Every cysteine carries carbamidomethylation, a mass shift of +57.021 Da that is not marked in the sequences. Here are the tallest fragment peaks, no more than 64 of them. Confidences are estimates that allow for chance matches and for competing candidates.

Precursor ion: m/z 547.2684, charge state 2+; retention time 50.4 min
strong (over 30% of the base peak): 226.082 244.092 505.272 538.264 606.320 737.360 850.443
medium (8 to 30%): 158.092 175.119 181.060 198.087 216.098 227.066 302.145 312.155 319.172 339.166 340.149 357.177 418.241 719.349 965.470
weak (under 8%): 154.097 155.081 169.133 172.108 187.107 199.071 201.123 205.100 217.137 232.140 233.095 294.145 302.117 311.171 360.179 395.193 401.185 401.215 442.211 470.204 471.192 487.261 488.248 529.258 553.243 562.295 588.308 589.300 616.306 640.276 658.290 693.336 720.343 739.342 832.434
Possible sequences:
- QDIMTSVSGR	high
Modified residues: none | Elemental formula: C43H76N14O17S | Explained intensity: 84% | Backbone bonds with an ion: 9 of 9 | Neutral mass: 1092.522 Da | Termini: one end was not made by the enzyme | Residues whose order the peaks leave open: none
Annotation:
m/z 158.092: y1-NH3
m/z 175.119: y1
m/z 187.107: int. SV
m/z 205.100: int. MT-CO
m/z 216.098: a2
m/z 226.082: b2-H2O
m/z 227.066: b2-NH3
m/z 232.140: y2
m/z 233.095: int. MT
m/z 244.092: b2
m/z 302.145: y3-NH3
m/z 319.172: y3
m/z 339.166: b3-H2O
m/z 340.149: b3-NH3
m/z 357.177: b3
m/z 360.179: y7-H2O^2
m/z 401.215: y4-NH3
m/z 418.241: y4
m/z 470.204: b4-H2O
m/z 471.192: b4-NH3
m/z 487.261: y5-H2O
m/z 488.248: y5-NH3
m/z 505.272: y5
m/z 538.264: precursor-H2O^2
m/z 588.308: y6-H2O
m/z 606.320: y6
m/z 658.290: b6-H2O
m/z 719.349: y7-H2O
m/z 737.360: y7
m/z 832.434: y8-H2O
m/z 850.443: y8
m/z 965.470: y9

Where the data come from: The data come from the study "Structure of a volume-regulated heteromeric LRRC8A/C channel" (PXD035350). Species in the dataset: Homo sapiens and Mus musculus. Proteins were digested with trypsin. For these measurements the instrument was Orbitrap Exploris 480.